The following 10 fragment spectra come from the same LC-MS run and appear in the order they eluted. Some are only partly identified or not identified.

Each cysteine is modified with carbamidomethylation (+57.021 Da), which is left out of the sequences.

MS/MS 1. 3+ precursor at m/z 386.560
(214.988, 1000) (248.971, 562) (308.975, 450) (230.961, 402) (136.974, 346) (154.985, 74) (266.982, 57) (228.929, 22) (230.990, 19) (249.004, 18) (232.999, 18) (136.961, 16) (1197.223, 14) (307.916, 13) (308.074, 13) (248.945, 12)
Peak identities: -
Putative peptide: unknown

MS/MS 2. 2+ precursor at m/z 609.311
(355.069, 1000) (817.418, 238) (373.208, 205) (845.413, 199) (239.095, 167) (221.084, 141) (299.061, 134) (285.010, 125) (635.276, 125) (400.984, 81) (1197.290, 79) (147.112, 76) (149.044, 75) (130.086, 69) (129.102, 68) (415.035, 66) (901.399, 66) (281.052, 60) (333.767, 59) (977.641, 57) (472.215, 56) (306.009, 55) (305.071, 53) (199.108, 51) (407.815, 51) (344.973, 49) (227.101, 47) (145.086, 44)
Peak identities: -
Putative peptide: not identified

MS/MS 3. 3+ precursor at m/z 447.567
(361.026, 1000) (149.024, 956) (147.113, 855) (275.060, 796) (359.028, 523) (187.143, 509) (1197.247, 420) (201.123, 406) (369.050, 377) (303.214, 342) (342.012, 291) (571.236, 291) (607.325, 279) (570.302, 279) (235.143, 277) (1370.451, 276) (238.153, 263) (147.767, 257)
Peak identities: -
Putative peptide: unassigned

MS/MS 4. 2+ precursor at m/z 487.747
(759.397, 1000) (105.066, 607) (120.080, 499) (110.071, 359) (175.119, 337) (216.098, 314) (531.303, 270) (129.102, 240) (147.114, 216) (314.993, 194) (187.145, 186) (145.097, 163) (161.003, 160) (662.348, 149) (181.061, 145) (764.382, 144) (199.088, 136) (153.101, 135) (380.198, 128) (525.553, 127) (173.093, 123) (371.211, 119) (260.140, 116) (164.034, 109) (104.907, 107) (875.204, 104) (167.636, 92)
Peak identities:
m/z 175.119: y1
m/z 216.098: b2
m/z 380.198: y6^2
m/z 531.303: y4
m/z 662.348: y5
m/z 759.397: y6
Putative peptide: SQPMGLWR
Match confidence: fair, 80%

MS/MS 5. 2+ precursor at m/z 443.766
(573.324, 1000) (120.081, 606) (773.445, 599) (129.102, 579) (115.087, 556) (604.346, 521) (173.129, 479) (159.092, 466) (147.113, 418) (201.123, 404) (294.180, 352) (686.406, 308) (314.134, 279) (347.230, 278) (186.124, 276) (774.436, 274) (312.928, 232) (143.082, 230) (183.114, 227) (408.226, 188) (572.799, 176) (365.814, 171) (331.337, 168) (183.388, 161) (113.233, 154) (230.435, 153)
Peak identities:
m/z 129.102: y1-H2O
m/z 147.113: y1
m/z 173.129: a2
m/z 183.114: b2-H2O
m/z 201.123: b2
m/z 314.134: PES internal
m/z 347.230: y3
m/z 573.324: y5
m/z 686.406: y6
m/z 773.445: y7
Putative peptide: ISLPESLK
Match confidence: good, 90%
Mods: none
Theoretical neutral mass: 885.5171 Da

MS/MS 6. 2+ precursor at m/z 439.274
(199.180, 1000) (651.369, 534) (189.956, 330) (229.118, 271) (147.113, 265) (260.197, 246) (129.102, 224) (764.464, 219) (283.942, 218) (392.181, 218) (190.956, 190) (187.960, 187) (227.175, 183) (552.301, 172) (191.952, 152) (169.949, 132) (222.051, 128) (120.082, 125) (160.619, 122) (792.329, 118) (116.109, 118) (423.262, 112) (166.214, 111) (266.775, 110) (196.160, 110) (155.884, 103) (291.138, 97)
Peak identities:
m/z 129.102: y1-H2O
m/z 147.113: y1
m/z 199.180: a2
m/z 227.175: b2
m/z 229.118: EV internal
m/z 260.197: y2
m/z 392.181: EVY internal
m/z 423.262: y3
m/z 651.369: y5
m/z 764.464: y6
Putative peptide: IIEVYLK
Match confidence: tentative, 45%
Other candidates: LLVEYLK - tentative, 40%

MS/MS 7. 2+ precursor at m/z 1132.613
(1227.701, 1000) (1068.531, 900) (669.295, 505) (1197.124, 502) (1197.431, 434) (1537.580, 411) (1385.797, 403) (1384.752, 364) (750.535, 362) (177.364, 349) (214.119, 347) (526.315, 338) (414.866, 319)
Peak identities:
m/z 214.119: b2
m/z 669.295: b5
m/z 1227.701: y11
Putative peptide: VNYYEVLGVPQDADLTVIKK
Match confidence: tentative, 60%

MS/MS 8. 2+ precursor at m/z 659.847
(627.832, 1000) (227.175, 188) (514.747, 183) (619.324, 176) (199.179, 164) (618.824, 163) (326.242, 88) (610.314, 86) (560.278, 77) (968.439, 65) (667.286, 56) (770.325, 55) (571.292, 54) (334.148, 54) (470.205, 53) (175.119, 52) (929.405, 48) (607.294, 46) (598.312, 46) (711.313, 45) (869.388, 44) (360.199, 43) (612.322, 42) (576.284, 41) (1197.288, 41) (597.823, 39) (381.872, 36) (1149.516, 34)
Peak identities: -
Putative peptide: unknown

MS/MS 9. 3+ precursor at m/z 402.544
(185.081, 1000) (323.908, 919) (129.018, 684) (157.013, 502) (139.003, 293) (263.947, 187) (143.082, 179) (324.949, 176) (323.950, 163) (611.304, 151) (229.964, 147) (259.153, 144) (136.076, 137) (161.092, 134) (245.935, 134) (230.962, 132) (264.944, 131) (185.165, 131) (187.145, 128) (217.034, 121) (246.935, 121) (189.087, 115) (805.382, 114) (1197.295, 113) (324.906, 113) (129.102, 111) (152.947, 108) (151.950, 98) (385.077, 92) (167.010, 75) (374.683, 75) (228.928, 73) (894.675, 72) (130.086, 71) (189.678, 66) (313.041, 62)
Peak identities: -
Putative peptide: unidentified

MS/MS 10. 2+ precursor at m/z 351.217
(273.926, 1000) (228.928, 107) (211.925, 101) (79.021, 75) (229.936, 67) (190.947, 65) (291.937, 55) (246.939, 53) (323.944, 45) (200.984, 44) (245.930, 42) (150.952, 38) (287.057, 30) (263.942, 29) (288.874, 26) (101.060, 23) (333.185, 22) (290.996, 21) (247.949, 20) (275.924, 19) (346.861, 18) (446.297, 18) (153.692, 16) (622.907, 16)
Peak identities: -
Putative peptide: no peptide assigned

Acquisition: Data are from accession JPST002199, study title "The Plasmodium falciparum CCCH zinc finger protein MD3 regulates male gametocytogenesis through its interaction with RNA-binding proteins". Experimental condition: organism: Plasmodium falciparum. The digest was prepared with trypsin. Acquired with HCD fragmentation.